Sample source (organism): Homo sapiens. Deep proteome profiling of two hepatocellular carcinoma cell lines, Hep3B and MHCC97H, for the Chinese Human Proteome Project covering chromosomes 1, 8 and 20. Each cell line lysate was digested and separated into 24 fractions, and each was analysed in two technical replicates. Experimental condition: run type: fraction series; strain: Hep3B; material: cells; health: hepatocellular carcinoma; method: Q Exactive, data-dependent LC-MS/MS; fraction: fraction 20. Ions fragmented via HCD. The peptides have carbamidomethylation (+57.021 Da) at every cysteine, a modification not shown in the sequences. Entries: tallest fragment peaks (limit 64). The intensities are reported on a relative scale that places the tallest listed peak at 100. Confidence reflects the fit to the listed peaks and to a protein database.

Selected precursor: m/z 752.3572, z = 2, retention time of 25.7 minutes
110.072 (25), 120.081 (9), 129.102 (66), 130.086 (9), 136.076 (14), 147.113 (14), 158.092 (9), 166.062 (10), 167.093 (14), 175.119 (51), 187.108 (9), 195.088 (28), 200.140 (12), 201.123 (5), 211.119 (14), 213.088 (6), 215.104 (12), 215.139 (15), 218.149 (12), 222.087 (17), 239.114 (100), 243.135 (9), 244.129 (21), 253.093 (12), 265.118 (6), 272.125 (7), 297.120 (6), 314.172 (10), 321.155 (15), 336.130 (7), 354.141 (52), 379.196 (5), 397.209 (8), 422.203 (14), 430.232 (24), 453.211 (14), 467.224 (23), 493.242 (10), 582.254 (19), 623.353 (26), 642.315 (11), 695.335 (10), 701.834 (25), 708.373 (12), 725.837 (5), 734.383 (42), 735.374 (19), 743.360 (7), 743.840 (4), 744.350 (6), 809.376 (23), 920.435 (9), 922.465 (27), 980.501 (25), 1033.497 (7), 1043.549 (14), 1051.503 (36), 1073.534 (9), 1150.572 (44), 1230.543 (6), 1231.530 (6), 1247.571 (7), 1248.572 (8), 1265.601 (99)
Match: THDVELNLDYER
ID confidence: confident, 99%
Elemental formula: C64H98N18O24; Calculated monoisotopic mass: 1502.7001 Da; Precursor mass error: -0.2 ppm; Explained intensity: 56%; Cleavages seen: 10 of 11; Source protein: Transferrin receptor protein 1 (TFRC, P02786); Location: 602-613; Species: Homo sapiens; Observed mass: 1502.700 Da; Order taken from the database: Y10-E11
Ion assignments: 239.114 = b2; 1265.601 = y10; 354.141 = b3; 175.119 = y1; 1150.572 = y9; 1051.503 = y8; 922.465 = b8; 701.834 = y11++; 110.072 = immonium H; 467.224 = y3; 809.376 = b7; 582.254 = b5; 215.139 = EL-CO internal; 453.211 = b4; 136.076 = immonium Y; 211.119 = a2; 253.093 = HD internal; 215.104 = DV internal; 695.335 = b6; 243.135 = EL internal; 187.108 = DV-CO internal; 158.092 = y1-NH3; 1248.572 = y10-NH3; 336.130 = b3-H2O; 1033.497 = y8-H2O; 743.840 = precursor-NH3++